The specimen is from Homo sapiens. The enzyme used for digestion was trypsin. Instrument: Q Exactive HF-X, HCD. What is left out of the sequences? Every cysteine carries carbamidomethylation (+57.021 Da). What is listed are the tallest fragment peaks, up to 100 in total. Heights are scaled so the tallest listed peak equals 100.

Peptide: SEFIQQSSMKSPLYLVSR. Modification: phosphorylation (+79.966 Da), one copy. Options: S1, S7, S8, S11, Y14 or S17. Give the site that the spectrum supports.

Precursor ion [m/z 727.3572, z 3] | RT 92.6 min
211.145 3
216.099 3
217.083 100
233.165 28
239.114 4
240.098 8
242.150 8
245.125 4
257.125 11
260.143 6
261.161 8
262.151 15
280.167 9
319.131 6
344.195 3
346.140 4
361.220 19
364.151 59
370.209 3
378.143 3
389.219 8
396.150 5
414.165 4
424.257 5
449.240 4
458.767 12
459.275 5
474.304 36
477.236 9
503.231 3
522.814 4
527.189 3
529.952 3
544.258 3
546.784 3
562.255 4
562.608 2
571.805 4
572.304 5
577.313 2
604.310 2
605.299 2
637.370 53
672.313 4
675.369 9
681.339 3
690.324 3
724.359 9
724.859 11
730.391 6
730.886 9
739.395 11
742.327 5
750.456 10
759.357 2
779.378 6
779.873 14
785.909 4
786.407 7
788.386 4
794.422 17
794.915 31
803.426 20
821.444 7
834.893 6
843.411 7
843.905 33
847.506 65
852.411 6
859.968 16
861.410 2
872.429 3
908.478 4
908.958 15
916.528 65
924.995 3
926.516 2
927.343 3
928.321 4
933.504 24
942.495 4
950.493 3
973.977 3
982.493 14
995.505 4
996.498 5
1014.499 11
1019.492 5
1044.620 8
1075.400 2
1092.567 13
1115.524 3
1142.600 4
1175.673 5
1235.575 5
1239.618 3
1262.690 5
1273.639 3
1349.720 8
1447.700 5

Ion(s) y9^2 at 571.805, y8 at 1014.499 and y9 at 1142.600: match for S11, no match for S8. Localization to S11 is in line with y5 at 637.370, y6 at 750.456 and y7 at 847.506; localization to Y14 is not. S11 fits y9^2 at 571.805, y8 at 1014.499 and y9 at 1142.600; the alternative, S7, fails to. S11 is the site: SEFIQQSSMKS[Phospho]PLYLVSR.

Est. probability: 99%
Fragment assignments: 211.15 internal-PL, 216.10 internal-QS, 217.08 b2, 233.17 internal-FI-28, 242.15 internal-IQ, 245.13 y2-17, 257.13 internal-QQ, 260.14 internal-MK, 261.16 internal-FI, 262.15 y2, 344.20 y3-17, 346.14 b3-18, 361.22 y3, 364.15 b3, 370.21 internal-IQQ, 378.14 internal-S[Phospho]PL, 389.22 internal-FIQ, 424.26 y7^2, 449.24 a4, 458.77 y8-98^2, 474.30 y4, 477.24 b4, 522.81 y9-98^2, 571.81 y9^2, 572.30 y9^2 13C, 605.30 b5, 637.37 y5, 675.37 y12-98^2, 724.36 y12^2, 724.86 y12^2 13C, 739.40 y13-98^2, 750.46 y6, 779.38 y13-18^2, 779.87 y13-17^2, 788.39 y13^2, 803.43 y14-98^2, 843.41 y14-18^2, 843.91 y14-17^2, 847.51 y7, 852.41 y14^2, 859.97 y15-98^2, 908.96 y15^2, 916.53 y8-98, 933.50 y16-98^2, 973.98 y16-17^2, 982.49 y16^2, 996.50 y8-18, 1014.50 y8, 1044.62 y9-98, 1142.60 y9, 1175.67 y10-98, 1235.58 b11-98, 1262.69 y11-98, 1273.64 y10, 1349.72 y12-98, 1447.70 y12